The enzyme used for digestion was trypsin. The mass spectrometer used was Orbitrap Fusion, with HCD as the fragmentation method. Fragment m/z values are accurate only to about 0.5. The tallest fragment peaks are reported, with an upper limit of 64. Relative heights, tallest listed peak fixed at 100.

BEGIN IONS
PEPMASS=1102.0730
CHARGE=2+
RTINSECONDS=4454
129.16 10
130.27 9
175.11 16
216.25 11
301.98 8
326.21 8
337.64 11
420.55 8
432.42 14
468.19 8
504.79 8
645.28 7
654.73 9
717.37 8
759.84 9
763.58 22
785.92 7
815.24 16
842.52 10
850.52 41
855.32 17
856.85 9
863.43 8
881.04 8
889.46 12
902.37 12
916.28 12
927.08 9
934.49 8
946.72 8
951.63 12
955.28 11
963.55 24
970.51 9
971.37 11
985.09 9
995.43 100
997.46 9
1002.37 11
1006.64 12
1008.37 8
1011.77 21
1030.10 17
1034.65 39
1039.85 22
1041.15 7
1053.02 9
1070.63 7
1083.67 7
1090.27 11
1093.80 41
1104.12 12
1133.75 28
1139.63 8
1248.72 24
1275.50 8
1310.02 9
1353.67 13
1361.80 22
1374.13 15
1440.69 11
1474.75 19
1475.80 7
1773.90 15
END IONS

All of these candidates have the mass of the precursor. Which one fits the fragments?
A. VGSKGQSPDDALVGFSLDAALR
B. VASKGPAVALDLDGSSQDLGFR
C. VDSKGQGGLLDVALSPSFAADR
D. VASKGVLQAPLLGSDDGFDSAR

C fits best. b and y ions matched: 6 for A, 6 for B, 20 for C and 5 for D.

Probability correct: 0.99
Fragment matches: 995.43 (y20^2+); 850.52 (y8); 1034.65 (y10); 1133.75 (y11); 1248.72 (y12); 963.55 (y9); 763.58 (y7); 1361.80 (y13); 1474.75 (y14); 175.11 (y1); 1773.90 (y18); 432.42 (y4); 1353.67 (b14); 951.63 (y19^2+); 1440.69 (b15); 842.52 (b9); 301.98 (b3); 946.72 (y9-NH3); 1475.80 (y14 13C); 1070.63 (b11); 785.92 (y16-H2O^2+)